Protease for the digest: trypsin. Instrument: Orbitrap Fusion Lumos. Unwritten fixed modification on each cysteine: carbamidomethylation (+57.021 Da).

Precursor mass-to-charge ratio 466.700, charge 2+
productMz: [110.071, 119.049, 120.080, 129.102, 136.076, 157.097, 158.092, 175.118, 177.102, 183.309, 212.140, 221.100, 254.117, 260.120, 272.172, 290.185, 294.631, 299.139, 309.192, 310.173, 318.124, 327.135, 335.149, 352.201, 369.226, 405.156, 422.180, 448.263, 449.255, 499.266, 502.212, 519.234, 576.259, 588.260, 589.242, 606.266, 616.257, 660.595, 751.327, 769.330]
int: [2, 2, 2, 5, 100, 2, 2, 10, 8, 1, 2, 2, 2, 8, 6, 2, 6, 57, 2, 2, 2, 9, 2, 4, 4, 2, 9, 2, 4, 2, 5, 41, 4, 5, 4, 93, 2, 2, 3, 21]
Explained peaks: y1 +R = 175.12, y2 +C = 335.15, y3 +S = 422.18, y4 +P = 519.23, y4²⁺ = 260.12, y5 +S = 606.27, y6 +Y = 769.33, b2 +YY = 327.14, y1-NH3 = 158.09, y2-NH3 = 318.12, y3-NH3 = 405.16, y4-NH3 = 502.21, y5-H2O = 588.26, y5-NH3 = 589.24, y5-H2O²⁺ = 294.63, a2 = 299.14, imm(Y) = 136.08
Candidate peptides: {"YYSPSCR": "99%"}
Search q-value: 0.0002
Residues the ladder does not order: none